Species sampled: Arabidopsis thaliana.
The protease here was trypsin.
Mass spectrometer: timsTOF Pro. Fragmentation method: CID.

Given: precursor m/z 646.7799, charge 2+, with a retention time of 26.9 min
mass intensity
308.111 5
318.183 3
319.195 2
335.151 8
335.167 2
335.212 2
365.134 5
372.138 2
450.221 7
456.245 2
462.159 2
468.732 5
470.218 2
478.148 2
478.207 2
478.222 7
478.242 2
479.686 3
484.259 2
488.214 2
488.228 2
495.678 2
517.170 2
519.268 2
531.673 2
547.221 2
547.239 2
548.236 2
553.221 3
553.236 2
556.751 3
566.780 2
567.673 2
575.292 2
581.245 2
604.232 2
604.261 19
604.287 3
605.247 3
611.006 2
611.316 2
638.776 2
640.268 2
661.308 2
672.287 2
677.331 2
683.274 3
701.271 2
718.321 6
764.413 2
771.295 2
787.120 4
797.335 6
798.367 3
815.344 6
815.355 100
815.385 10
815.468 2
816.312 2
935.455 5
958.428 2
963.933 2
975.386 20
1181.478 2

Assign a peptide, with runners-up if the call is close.
LGFC[+57.0215]PNGPDC[+57.0215]R 0.99

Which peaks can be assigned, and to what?
318.18 b3 | 335.15 y2 | 372.14 int. C[+57.0215]PN | 450.22 a4 | 478.21 b4 | 479.69 y8-NH3++ | 547.22 y4 | 553.22 y9-NH3++ | 604.26 y5 | 672.29 b6-NH3 | 701.27 y6-NH3 | 797.34 y7-H2O | 815.34 y7 | 975.39 y8

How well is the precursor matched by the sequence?
Theoretical m/z 646.7792; mass error +1.1 ppm.